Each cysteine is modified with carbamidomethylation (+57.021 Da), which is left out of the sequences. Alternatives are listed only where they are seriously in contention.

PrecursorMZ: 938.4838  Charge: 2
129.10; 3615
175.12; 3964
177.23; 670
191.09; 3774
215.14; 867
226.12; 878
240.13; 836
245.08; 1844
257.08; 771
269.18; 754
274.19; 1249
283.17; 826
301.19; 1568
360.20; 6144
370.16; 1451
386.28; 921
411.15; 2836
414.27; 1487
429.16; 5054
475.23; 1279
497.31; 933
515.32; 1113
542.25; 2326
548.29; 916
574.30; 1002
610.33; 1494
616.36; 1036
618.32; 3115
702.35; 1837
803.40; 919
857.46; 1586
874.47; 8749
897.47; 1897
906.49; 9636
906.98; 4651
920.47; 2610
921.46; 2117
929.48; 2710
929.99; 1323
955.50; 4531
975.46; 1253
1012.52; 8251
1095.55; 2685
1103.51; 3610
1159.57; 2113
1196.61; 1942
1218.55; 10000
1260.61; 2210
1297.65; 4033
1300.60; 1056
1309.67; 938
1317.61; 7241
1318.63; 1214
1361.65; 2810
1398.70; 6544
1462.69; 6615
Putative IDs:
1) KATITTTM[Oxidation]GPGVQVDANR: firm
Elemental formula: C77H134N24O28S
Monoisotopic mass: 1874.9520 Da
Error: +0.6 ppm
Backbone bonds with an ion: 12 of 17
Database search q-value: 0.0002
Organism: Streptomyces rimosus
Peak identities: 906.49: precursor-CH4SO++, 1012.52: y(10)+, 1462.69: y(14)+, 1398.70: y(14)-CH4SO+, 360.20: y(3)+, 955.50: y(9)+, 1297.65: y(13)-CH4SO+, 175.12: y(1)+, 1361.65: y(13)+, 929.48: precursor-H2O++, 1095.55: y(11)-CH4SO+, 1260.61: y(12)+, 921.46: b(9)+, 1159.57: y(11)+, 1196.61: y(12)-CH4SO+, 702.35: y(6)+, 301.19: b(3)+, 414.27: b(4)+, 475.23: y(4)+, 515.32: b(5)+, 616.36: b(6)+, 574.30: y(5)+, 497.31: b(5)-H2O+, 386.28: a(4)+, 283.17: b(3)-H2O+

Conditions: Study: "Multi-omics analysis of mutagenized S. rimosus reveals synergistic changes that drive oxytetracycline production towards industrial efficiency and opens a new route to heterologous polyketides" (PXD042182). Sample species: Streptomyces rimosus subsp. rimosus. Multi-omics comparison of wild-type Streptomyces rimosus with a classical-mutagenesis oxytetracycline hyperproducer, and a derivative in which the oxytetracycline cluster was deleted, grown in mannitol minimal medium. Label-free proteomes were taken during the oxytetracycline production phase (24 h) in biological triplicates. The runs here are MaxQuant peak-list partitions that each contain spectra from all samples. Digestion enzyme: trypsin. Data acquired on Q Exactive HF. Multiply charged fragments may be listed at their singly charged m/z, since the data were charge-deconvoluted.